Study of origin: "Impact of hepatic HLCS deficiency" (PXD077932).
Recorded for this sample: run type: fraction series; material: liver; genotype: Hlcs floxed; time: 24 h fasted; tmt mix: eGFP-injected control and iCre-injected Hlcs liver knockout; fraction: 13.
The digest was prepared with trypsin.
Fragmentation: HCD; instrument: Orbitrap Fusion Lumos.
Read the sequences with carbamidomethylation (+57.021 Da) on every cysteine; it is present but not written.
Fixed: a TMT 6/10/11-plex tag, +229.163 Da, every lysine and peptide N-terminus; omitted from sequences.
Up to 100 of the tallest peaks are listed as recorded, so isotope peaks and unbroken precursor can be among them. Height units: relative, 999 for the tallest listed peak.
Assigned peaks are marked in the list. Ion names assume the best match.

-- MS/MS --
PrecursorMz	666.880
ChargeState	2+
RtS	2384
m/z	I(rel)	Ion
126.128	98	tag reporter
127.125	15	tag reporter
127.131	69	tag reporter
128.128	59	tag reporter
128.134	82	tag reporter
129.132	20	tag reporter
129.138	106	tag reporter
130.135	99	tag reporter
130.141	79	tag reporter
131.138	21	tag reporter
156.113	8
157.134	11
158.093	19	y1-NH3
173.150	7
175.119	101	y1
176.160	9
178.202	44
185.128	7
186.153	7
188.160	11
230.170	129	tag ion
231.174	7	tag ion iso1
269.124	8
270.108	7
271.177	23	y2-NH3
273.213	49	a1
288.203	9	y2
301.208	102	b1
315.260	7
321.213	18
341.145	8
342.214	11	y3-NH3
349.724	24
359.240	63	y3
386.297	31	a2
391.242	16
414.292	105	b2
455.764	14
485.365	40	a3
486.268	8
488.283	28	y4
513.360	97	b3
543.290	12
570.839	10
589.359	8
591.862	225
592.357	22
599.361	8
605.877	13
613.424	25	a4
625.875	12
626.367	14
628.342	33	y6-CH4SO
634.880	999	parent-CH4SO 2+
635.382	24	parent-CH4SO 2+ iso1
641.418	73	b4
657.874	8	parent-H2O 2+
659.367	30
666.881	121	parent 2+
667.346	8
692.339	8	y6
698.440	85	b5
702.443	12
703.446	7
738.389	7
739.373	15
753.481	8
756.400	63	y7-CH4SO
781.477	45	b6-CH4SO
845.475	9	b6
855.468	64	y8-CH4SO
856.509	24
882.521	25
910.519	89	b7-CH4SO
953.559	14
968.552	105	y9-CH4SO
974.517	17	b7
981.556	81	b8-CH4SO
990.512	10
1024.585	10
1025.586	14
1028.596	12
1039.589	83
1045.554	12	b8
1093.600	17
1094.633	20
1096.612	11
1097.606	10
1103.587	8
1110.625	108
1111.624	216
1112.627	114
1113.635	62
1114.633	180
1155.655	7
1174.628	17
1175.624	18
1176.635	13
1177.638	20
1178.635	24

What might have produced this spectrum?
ALVQGM[Oxidation]EAIR - firm

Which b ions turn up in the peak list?
b1, b2, b3, b4, b5, b6, b7 and b8.

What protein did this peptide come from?
Indoleamine 2,3-dioxygenase 2 (Ido2, Q8R0V5), residues 184 to 193.